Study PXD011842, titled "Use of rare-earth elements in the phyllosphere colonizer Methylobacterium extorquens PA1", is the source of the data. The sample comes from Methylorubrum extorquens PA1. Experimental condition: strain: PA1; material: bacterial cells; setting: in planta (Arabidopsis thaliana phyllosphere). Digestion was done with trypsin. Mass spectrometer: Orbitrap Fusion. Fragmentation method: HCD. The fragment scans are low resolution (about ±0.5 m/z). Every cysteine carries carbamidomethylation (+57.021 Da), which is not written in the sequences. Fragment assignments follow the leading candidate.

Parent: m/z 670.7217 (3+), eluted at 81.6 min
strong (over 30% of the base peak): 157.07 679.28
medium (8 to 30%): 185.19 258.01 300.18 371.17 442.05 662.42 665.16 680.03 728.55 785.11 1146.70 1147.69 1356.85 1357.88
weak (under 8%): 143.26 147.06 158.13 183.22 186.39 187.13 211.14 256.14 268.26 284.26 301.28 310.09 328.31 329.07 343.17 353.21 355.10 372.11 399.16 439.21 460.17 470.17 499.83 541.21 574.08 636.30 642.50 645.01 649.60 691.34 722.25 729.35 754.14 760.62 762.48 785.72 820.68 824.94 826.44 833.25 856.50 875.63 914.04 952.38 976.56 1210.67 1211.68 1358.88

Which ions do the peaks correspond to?
147.06 = y1+ | 691.34 = y6+ | 762.48 = y7+ | 875.63 = y8+ | 976.56 = y9+ | 1146.70 = y11+ | 574.08 = y11++ | 1356.85 = y13+ | 679.28 = y13++ | 728.55 = y14++ | 785.11 = y15++ | 820.68 = y16++ | 185.19 = b2+ | 300.18 = b3+ | 371.17 = b4+ | 353.21 = b4-H2O+ | 636.30 = b7-H2O+ | 157.07 = a2+ | 665.16 = p-H2O+++ | 372.11 = b4+ 13C | 1147.69 = y11+ 13C | 1357.88 = y13+ 13C

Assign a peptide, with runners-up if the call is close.
ALDAALVPIGLTLADKDSVK (0.99)